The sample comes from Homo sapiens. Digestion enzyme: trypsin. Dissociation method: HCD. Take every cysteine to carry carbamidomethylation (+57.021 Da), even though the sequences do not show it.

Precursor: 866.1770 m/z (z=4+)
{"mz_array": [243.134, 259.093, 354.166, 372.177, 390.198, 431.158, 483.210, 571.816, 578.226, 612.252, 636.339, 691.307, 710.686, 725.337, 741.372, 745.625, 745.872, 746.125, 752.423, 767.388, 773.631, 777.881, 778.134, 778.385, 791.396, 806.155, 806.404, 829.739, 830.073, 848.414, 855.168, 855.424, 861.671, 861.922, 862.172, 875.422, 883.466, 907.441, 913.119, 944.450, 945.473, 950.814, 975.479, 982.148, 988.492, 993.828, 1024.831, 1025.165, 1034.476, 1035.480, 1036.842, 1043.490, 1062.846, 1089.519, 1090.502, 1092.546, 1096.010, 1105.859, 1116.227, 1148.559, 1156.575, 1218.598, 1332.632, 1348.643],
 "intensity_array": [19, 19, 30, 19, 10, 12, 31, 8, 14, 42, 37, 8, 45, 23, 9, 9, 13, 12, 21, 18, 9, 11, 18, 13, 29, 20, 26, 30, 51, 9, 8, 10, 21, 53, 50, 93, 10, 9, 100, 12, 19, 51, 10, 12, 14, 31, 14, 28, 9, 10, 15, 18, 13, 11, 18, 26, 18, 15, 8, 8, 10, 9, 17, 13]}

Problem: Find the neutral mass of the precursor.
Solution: By the relation M = (m/z − 1.00728) × 4, M is 3460.679 Da.

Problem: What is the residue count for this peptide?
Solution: 28 residues in total.

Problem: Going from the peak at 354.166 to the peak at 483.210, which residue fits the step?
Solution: The difference is 129.044, which corresponds to glutamate (E), residue mass 129.043.

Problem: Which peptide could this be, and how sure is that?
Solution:
#1 [Gln->pyro-Glu]-QELEEILHDLESRVEEEEERNQILQNEK (99%)

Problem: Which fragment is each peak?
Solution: 243.134 -> int EL, 259.093 -> int EE, 354.166 -> b3, 372.177 -> int ELE, 390.198 -> y3, 483.210 -> b4, 571.816 -> y9++, 612.252 -> b5, 636.339 -> y10++, 710.686 -> y17+++, 725.337 -> b6, 777.881 -> y25++++, 778.134 -> y25++++ isotope, 778.385 -> y25++++ 2nd isotope, 791.396 -> y19+++, 806.155 -> y26++++, 806.404 -> y26++++ isotope, 829.739 -> y20+++, 830.073 -> y20+++ isotope, 861.671 -> precursor-H2O++++, 861.922 -> precursor-NH3++++, 862.172 -> precursor-NH3++++ isotope, 875.422 -> y21+++, 913.119 -> y22+++, 944.450 -> b23+++, 950.814 -> y23+++, 975.479 -> b8, 982.148 -> b24+++, 993.828 -> y24+++, 1024.831 -> b25+++, 1025.165 -> b25+++ isotope, 1036.842 -> y25+++, 1062.846 -> b26+++, 1090.502 -> b9, 1096.010 -> b18++, 1105.859 -> b27+++, 1332.632 -> b11